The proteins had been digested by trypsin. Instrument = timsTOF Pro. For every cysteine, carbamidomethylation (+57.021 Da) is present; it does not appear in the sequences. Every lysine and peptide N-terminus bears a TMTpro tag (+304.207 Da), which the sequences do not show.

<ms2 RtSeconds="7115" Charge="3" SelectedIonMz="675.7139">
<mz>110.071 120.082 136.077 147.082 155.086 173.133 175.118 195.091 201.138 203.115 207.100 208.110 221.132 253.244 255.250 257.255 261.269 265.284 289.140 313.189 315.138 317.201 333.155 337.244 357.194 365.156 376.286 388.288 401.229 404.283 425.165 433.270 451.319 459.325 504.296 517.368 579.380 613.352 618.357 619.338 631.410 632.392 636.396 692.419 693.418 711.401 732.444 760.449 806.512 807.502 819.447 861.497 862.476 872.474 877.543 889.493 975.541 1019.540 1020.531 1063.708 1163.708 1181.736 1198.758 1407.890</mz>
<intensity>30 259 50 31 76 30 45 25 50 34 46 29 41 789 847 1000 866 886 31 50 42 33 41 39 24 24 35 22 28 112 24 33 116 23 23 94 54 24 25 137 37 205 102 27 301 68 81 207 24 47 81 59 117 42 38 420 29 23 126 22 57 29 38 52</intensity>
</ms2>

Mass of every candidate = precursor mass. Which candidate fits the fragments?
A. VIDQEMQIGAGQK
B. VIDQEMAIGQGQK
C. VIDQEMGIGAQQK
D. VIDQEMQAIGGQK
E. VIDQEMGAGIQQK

D
Matched b and y ion counts: 10 for A, 9 for B, 8 for C, 12 for D and 9 for E.

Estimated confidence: 0.99
Matched peaks: 889.49 b(5), 693.42 y(4), 760.45 b(4), 632.39 b(3), 1020.53 b(6), 451.32 y(1), 404.28 b(1), 636.40 y(3), 517.37 b(2), 861.50 a(5), 579.38 y(2), 313.19 internal-QAI, 872.47 b(5)-NH3, 877.54 y(6), 376.29 a(1), 806.51 y(5)